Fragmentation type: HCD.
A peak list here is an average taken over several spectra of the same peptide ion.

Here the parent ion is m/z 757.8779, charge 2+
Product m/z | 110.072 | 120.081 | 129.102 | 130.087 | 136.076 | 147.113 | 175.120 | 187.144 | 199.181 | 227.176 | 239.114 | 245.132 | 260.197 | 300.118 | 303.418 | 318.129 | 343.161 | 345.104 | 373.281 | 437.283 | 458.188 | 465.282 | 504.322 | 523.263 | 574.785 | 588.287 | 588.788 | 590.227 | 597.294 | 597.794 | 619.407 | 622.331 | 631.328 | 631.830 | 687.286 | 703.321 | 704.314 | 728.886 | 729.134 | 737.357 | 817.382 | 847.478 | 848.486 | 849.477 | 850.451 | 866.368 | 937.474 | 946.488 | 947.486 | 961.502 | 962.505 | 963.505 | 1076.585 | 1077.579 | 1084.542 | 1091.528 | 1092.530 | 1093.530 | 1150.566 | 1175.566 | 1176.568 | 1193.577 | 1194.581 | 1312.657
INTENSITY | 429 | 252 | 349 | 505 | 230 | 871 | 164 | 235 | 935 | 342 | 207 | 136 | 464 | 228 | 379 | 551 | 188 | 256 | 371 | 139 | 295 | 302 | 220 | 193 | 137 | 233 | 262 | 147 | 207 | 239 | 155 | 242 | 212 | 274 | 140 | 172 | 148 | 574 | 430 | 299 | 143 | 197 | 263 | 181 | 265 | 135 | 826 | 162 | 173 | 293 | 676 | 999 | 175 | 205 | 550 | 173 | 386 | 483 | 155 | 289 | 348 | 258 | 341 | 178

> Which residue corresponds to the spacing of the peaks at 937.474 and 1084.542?
A difference of 147.068 is observed; it matches phenylalanine (F), residue mass 147.068.

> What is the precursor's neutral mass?
Neutral mass: 1513.741 Da; formula: (m/z − 1.00728) × 2.

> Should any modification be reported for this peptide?
No modification to report.

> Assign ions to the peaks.
120.081: imm(F); 136.076: imm(Y); 175.120: y1; 300.118: b3-H2O; 318.129: b3; 523.263: y4; 622.331: y5; 737.357: y6; 937.474: y8; 1084.542: y9; 1312.657: y11

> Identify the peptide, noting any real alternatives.
TTDLFSLDVAYNR
Estimated probability: 99%
Could also be: none found